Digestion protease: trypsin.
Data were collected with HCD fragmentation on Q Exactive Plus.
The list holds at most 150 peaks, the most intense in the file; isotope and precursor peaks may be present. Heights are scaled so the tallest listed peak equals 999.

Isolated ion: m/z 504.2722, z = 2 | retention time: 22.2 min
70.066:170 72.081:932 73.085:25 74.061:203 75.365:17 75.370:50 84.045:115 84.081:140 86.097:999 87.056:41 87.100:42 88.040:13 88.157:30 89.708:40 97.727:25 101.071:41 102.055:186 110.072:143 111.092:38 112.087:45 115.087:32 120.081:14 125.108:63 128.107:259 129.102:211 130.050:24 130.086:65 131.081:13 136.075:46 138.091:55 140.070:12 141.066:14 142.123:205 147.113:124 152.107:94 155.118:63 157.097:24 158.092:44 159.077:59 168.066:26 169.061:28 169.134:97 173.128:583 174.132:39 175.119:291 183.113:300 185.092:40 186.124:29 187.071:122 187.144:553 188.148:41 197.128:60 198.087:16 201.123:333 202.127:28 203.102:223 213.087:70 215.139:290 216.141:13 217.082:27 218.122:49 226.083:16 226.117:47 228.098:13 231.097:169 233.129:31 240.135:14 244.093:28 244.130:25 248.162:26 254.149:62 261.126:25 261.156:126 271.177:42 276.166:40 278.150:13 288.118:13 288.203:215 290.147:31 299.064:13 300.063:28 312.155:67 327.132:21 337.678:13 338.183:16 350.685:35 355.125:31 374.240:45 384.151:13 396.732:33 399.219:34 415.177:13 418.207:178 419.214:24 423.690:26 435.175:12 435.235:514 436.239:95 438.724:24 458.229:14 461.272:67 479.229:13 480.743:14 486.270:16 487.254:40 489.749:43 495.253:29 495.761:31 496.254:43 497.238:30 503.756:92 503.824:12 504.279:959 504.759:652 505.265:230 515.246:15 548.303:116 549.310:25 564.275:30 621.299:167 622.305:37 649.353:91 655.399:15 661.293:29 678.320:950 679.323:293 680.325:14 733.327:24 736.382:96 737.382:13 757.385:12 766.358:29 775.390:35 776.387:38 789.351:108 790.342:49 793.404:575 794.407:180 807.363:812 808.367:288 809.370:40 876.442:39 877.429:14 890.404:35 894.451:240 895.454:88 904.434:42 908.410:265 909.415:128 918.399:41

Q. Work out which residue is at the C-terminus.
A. It is lysine (K).

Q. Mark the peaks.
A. y1 (147.113) | y2 (261.156) | y3 (374.240) | y4 (461.272) | y5 (548.303) | y6 (649.353) | y7 (736.382) | y8 (793.404) | y9 (894.451) | b2 (215.139) | y1-H2O (129.102) | y1-NH3 (130.086) | y2-NH3 (244.130) | y8-H2O (775.390) | y9-H2O (876.442) | y9-NH3 (877.429) | y9-H2O^2 (438.724) | b2-H2O (197.128) | b3-H2O (254.149) | a2 (187.144) | parent-NH3^2 (495.761) | immonium T (74.061) | immonium K-NH3 (84.081) | immonium L/I (86.097) | immonium N (87.056) | immonium L/I+i (87.100) | a2+i (188.148) | b2+i (216.141) | y5+i (549.310) | y7+i (737.382) | y8+i (794.407) | y9+i (895.454)

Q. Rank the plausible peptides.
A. LTGSTSSLNK
Confidence in the match: secure
Could also be: none

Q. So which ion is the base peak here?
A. At m/z 86.097: immonium L/I, corresponding to the immonium ion of leucine or isoleucine.

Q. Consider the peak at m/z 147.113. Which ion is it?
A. The peak at m/z 147.113 comes from y1, that is, the last residue (K), charge 1+.

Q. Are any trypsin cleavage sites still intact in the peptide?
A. The peptide contains none.